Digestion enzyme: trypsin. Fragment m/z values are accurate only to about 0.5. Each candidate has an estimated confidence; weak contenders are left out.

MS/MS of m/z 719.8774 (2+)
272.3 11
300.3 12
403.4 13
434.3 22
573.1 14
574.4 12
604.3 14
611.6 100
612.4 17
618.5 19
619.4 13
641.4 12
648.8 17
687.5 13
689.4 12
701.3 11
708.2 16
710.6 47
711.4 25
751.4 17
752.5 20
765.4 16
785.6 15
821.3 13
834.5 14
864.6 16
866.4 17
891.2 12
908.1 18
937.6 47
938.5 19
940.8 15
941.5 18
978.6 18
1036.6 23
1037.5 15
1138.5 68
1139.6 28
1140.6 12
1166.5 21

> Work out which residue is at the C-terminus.
K (lysine).

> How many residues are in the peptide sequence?
It contains 14 residues.

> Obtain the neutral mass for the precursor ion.
It is 1437.740 Da, since (m/z − 1.00728) × 2 gives that value.

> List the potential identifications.
SSDLVATFSEAIAK
ID confidence: 99%

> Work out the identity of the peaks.
- p-H2O²⁺, 710.6
- y9, 937.6
- y10, 1036.6
- y9+i, 938.5
- y6, 618.5
- y8, 866.4
- y7, 765.4
- b6, 573.1
- b8, 821.3